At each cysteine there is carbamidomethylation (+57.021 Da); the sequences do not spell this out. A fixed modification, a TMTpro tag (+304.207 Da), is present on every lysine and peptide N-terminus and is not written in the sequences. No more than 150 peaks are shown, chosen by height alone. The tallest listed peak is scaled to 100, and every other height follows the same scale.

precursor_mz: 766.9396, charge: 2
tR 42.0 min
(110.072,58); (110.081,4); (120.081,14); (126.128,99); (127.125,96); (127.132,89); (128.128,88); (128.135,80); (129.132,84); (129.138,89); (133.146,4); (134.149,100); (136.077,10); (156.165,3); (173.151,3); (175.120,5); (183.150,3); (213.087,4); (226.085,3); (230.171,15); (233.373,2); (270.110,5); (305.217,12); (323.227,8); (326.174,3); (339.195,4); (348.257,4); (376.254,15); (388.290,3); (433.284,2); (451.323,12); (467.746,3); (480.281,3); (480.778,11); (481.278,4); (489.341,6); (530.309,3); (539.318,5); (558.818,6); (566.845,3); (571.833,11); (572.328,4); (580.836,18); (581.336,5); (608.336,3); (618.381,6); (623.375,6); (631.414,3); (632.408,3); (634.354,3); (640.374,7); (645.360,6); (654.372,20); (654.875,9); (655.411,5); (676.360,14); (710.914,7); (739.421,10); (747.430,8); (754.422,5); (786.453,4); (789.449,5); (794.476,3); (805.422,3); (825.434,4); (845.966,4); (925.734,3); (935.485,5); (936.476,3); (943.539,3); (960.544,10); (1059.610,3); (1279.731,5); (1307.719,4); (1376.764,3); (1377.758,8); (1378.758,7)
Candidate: AIEEMGFK (0.99)
Modifications: only the fixed ones
Explained intensity: 69%
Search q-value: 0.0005
Neutral mass: 1531.865 Da
Residues the ladder does not order: none
Fragment assignments: 451.32 = y1; 655.41 = y3; 786.45 = y4; 376.25 = b1; 489.34 = b2; 618.38 = b3; 747.43 = b4; 935.49 = b6; 348.26 = a1; 120.08 = Imm-F; 305.22 = intact tag; 126.13 = reporter; 127.13 = reporter; 127.13 = reporter; 128.13 = reporter; 128.14 = reporter; 129.13 = reporter; 129.14 = reporter; 133.15 = reporter; 134.15 = reporter

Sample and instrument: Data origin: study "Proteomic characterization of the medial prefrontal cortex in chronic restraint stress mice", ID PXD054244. Sample organism: Mus musculus. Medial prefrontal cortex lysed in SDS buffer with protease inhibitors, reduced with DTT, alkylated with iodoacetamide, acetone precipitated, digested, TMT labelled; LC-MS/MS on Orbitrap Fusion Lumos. Sample conditions: material: medial prefrontal cortex. Enzyme used for proteolysis: trypsin. Acquisition instrument: Orbitrap Fusion Lumos.